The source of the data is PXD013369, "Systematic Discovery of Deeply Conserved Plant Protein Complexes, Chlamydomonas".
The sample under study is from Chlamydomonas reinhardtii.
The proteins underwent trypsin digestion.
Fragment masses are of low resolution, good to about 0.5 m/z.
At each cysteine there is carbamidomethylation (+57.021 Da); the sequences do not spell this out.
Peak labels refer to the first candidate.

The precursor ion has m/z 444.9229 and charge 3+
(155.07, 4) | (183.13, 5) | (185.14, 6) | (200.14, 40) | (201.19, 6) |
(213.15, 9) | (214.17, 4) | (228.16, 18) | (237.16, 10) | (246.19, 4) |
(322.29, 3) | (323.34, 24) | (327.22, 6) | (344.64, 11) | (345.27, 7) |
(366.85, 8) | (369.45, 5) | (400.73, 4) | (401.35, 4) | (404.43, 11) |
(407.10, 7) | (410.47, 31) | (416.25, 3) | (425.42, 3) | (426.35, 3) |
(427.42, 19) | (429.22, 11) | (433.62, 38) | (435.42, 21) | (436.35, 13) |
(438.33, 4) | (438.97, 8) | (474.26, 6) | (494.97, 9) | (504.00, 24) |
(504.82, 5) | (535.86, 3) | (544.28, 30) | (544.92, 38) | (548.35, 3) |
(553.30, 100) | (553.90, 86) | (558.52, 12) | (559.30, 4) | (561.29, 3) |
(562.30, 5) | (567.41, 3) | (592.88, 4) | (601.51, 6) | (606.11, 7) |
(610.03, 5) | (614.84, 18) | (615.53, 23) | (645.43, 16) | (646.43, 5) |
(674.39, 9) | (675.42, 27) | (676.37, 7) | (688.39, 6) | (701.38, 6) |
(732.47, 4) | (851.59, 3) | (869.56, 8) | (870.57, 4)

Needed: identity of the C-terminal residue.
Arginine, R.

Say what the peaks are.
548.35 (y4), 645.43 (y5 +P), 323.34 (y5^2), 732.47 (y6 +S), 366.85 (y6^2), 869.56 (y7 +H), 504.00 (y8^2 +H), 553.30 (y9^2 +V), 610.03 (y10^2 +I), 228.16 (b2 +NI), 327.22 (b3 +V), 688.39 (b6 +HHS), 344.64 (b6^2), 494.97 (y8-H2O^2), 200.14 (a2), 435.42 (y3 or y7^2), 646.43 (y5 M+1), 870.57 (y7 M+1)

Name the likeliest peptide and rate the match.
NIVHHSPLFLR, almost certain